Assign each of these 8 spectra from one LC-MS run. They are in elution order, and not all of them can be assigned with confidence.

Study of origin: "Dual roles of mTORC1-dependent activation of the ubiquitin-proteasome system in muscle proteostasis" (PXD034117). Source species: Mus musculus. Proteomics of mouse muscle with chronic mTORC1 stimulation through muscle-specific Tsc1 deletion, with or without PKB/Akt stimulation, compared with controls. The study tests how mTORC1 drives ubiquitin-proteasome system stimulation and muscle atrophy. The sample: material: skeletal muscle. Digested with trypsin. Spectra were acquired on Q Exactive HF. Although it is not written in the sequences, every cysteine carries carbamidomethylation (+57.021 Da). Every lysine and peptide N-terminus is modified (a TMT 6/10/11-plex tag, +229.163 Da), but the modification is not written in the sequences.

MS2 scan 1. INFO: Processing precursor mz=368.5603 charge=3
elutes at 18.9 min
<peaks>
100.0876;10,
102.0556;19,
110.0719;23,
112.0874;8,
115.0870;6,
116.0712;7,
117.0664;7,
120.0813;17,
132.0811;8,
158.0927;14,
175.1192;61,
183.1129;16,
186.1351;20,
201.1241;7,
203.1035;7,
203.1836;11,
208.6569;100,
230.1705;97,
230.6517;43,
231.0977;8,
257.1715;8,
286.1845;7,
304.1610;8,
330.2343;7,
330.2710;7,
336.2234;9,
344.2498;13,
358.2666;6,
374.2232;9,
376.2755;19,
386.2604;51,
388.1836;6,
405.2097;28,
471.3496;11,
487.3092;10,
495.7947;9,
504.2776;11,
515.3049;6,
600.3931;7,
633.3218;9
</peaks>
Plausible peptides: unknown
Precursor neutral mass: 1102.659 Da

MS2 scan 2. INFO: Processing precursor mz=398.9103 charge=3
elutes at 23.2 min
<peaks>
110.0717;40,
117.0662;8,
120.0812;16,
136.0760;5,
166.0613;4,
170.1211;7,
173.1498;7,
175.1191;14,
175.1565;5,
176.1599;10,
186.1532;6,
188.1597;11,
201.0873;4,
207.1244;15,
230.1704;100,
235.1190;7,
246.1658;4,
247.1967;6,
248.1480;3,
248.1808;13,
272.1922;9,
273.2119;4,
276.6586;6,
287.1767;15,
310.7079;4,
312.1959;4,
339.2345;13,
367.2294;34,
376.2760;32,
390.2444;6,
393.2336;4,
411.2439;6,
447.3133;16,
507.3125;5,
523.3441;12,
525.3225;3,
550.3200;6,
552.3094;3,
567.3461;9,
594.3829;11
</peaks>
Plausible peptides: no reliable match
Precursor neutral mass: 1193.709 Da

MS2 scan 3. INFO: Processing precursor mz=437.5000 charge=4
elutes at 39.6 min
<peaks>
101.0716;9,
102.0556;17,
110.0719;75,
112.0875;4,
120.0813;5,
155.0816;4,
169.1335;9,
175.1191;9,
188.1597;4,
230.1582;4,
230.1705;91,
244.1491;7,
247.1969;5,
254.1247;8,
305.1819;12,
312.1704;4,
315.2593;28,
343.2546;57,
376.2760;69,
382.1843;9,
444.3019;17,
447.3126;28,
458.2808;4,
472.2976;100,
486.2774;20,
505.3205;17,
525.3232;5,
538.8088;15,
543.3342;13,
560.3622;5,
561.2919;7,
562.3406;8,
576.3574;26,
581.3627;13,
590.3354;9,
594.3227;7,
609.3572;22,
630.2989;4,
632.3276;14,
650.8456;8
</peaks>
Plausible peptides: no peptide assigned
Precursor neutral mass: 1745.971 Da

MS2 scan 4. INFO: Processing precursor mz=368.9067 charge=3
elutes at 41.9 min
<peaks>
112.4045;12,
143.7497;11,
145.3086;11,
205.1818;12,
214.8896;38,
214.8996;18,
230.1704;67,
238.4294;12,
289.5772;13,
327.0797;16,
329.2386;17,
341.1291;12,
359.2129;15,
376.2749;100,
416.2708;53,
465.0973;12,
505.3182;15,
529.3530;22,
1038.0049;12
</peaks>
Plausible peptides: unidentified
Precursor neutral mass: 1103.698 Da

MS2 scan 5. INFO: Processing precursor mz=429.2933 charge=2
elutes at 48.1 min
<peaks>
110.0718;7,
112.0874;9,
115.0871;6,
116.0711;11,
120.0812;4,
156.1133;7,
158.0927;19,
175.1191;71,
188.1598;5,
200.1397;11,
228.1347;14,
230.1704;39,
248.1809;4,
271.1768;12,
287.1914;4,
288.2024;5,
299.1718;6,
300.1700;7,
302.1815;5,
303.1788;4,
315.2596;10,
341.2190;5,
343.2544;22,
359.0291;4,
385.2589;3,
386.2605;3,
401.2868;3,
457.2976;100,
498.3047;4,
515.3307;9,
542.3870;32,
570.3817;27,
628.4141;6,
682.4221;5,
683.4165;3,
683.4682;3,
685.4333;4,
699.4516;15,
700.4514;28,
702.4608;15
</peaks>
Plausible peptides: not identified
Precursor neutral mass: 856.572 Da

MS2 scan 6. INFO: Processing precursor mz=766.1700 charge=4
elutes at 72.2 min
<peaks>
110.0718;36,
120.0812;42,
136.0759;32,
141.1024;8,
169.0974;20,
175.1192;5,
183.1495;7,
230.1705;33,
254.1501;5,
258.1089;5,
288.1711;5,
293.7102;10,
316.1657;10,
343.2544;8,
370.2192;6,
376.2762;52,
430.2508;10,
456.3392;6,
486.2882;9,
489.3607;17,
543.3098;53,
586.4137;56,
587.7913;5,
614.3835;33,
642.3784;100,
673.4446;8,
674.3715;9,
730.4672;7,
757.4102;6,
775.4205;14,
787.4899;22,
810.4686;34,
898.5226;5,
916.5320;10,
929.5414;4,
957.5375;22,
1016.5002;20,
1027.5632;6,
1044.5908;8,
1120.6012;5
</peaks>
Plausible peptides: none found
Precursor neutral mass: 3060.651 Da

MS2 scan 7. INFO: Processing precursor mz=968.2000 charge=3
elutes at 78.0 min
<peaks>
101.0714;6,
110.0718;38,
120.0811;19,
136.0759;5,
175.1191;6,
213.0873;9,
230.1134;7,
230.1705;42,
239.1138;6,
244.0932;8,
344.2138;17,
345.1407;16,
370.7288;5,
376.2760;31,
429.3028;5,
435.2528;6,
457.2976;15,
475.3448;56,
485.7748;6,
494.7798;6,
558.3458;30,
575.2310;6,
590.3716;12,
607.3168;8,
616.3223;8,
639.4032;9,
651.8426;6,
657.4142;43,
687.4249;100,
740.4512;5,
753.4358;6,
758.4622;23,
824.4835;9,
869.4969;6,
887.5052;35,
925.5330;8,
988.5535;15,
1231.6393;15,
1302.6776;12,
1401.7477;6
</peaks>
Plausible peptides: unassigned
Precursor neutral mass: 2901.578 Da

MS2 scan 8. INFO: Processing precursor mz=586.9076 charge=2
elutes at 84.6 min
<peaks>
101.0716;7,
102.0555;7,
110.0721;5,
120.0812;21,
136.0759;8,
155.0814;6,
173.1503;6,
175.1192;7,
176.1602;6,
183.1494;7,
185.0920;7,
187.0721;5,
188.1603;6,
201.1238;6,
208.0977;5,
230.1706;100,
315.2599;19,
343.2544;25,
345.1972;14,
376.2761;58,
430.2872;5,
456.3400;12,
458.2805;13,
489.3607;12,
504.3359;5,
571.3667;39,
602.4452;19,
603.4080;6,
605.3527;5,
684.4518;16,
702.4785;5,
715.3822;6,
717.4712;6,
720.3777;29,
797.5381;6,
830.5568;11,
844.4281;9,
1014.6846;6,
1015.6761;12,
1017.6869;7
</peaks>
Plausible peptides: unassigned
Precursor neutral mass: 1171.801 Da